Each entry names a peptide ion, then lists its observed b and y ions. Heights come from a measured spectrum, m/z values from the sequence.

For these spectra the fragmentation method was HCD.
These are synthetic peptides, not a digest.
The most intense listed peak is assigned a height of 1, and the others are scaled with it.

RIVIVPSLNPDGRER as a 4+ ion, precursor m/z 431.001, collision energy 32
• 175.119: 0.11 <y1>
• 259.146: 0.18 <y4++>
• 270.192: 0.02 <b2>
• 304.162: 0.01 <y2>
• 365.186: 0.08 <y6++>
• 369.261: 0.22 <b3>
• 380.863: 0.16 <y10+++>
• 422.207: 0.08 <y7++>
• 478.749: 0.12 <y8++>
• 482.345: 0.78 <b4>
• 517.284: 0.08 <y4>
• 522.265: 0.35 <y9++>
• 545.343: 0.01 <b10++>
• 570.791: 1.00 <y10++>
• 581.413: 0.18 <b5>
• 620.326: 0.02 <y11++>
• 729.364: 0.03 <y6>

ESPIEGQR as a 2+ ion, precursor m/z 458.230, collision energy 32
• 175.119: 0.24 <y1>
• 217.082: 0.06 <b2>
• 303.178: 0.05 <y2>
• 350.193: 0.74 <y6++>
• 360.199: 0.42 <y3>
• 393.709: 0.07 <y7++>
• 489.242: 1.00 <y4>
• 602.326: 0.42 <y5>
• 699.378: 0.49 <y6>
• 786.410: 0.03 <y7>

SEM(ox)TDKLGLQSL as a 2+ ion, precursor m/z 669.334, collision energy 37
• 132.102: 0.67 <y1>
• 217.082: 0.83 <b2>
• 219.134: 1.00 <y2>
• 347.193: 0.10 <y3>
• 364.117: 0.45 <b3>
• 439.700: 0.03 <b8++>
• 465.165: 0.07 <b4>
• 496.242: 0.03 <b9++>
• 517.298: 0.02 <y5>
• 580.192: 0.16 <b5>
• 630.382: 0.04 <y6>
• 708.287: 0.05 <b6>
• 821.371: 0.11 <b7>
• 873.504: 0.11 <y8>
• 878.392: 0.23 <b8>
• 974.552: 0.12 <y9>
• 991.477: 0.13 <b9>
• 1119.535: 0.03 <b10>
• 1121.587: 0.05 <y10>

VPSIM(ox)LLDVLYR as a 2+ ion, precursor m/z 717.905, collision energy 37
• 175.119: 0.37 <y1>
• 197.128: 0.36 <b2>
• 284.160: 0.37 <b3>
• 338.182: 0.17 <y2>
• 397.245: 0.07 <b4>
• 451.266: 0.23 <y3>
• 519.786: 0.04 <y8++>
• 550.335: 1.00 <y4>
• 576.328: 0.02 <y9++>
• 657.364: 0.02 <b6>
• 665.362: 0.70 <y5>
• 668.371: 0.31 <y11++>
• 778.446: 0.85 <y6>
• 885.475: 0.04 <b8>
• 891.530: 0.96 <y7>
• 1038.565: 0.36 <y8>
• 1097.627: 0.02 <b10>
• 1151.649: 0.10 <y9>
• 1238.681: 0.25 <y10>
• 1335.734: 0.04 <y11>

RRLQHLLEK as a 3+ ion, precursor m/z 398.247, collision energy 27
• 147.113: 0.25 <y1>
• 276.155: 0.08 <y2>
• 346.209: 0.16 <b5++>
• 402.751: 0.38 <b6++>
• 459.293: 0.49 <b7++>
• 502.324: 0.03 <y4>
• 523.815: 1.00 <b8++>

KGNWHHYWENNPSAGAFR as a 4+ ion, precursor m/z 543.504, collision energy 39
• 175.119: 0.59 <y1>
• 186.124: 0.04 <b2>
• 300.167: 0.02 <b3>
• 322.187: 0.08 <y2>
• 353.188: 0.15 <y7++>
• 380.686: 0.08 <b6++>
• 393.224: 0.08 <y3>
• 450.246: 0.79 <y4>
• 462.217: 0.11 <b7++>
• 486.246: 0.06 <b4>
• 521.283: 1.00 <y5>
• 555.257: 0.12 <b8++>
• 608.315: 0.63 <y6>
• 619.778: 0.16 <b9++>
• 623.305: 0.22 <b5>
• 676.800: 0.24 <b10++>
• 705.368: 0.30 <y7>
• 733.821: 0.14 <b11++>
• 760.364: 0.17 <b6>
• 923.427: 0.16 <b7>
• 1109.506: 0.03 <b8>

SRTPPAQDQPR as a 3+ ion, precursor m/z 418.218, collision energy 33
• 175.119: 0.37 <y1>
• 221.624: 0.36 <b4++>
• 244.140: 0.08 <b2>
• 270.150: 0.28 <b5++>
• 272.172: 0.46 <y2>
• 345.188: 1.00 <b3>
• 400.230: 0.57 <y3>
• 442.241: 0.09 <b4>
• 515.257: 0.81 <y4>
• 610.331: 0.64 <b6>
• 643.316: 0.38 <y5>
• 714.353: 0.20 <y6>

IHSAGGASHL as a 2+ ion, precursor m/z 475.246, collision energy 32
• 251.150: 1.00 <b2>
• 269.161: 0.48 <y2>
• 338.182: 0.12 <b3>
• 356.193: 0.14 <y3>
• 409.699: 0.40 <b9++>
• 418.704: 0.67 <y9++>
• 466.241: 0.15 <b5>
• 541.273: 0.25 <y6>
• 594.299: 0.06 <b7>
• 612.310: 0.17 <y7>
• 681.331: 0.24 <b8>
• 699.342: 0.92 <y8>

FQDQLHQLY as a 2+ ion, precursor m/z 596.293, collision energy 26
• 182.081: 0.21 <y1>
• 276.134: 0.54 <b2>
• 295.165: 0.12 <y2>
• 385.185: 0.02 <b6++>
• 391.161: 0.10 <b3>
• 423.224: 0.06 <y3>
• 449.214: 0.45 <b7++>
• 505.756: 0.29 <b8++>
• 519.220: 0.05 <b4>
• 522.759: 0.09 <y8++>
• 560.283: 0.20 <y4>
• 632.304: 0.05 <b5>
• 673.367: 0.10 <y5>
• 769.363: 0.14 <b6>
• 801.425: 0.11 <y6>
• 897.421: 0.24 <b7>
• 916.452: 1.00 <y7>
• 1010.505: 0.18 <b8>
• 1044.511: 0.08 <y8>

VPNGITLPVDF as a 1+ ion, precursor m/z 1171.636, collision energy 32
• 166.086: 0.03 <y1>
• 197.128: 0.58 <b2>
• 281.113: 0.12 <y2>
• 311.171: 0.11 <b3>
• 368.193: 0.70 <b4>
• 380.182: 0.05 <y3>
• 477.234: 1.00 <y4>
• 481.277: 0.57 <b5>
• 582.325: 0.68 <b6>
• 590.318: 0.20 <y5>
• 695.409: 0.42 <b7>
• 792.461: 0.07 <b8>
• 1006.557: 0.03 <b10>
• 1072.567: 0.03 <y10>

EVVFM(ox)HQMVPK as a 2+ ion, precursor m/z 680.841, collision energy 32
• 147.113: 0.19 <y1>
• 229.118: 0.35 <b2>
• 244.166: 1.00 <y2>
• 328.187: 0.09 <b3>
• 343.234: 0.07 <y3>
• 517.252: 0.13 <y8++>
• 566.786: 0.11 <y9++>
• 602.333: 0.04 <y5>
• 739.392: 0.13 <y6>
• 759.349: 0.04 <b6>
• 886.427: 0.09 <y7>
• 887.408: 0.12 <b7>
• 1018.448: 0.12 <b8>
• 1033.496: 0.12 <y8>
• 1117.517: 0.09 <b9>
• 1132.564: 0.07 <y9>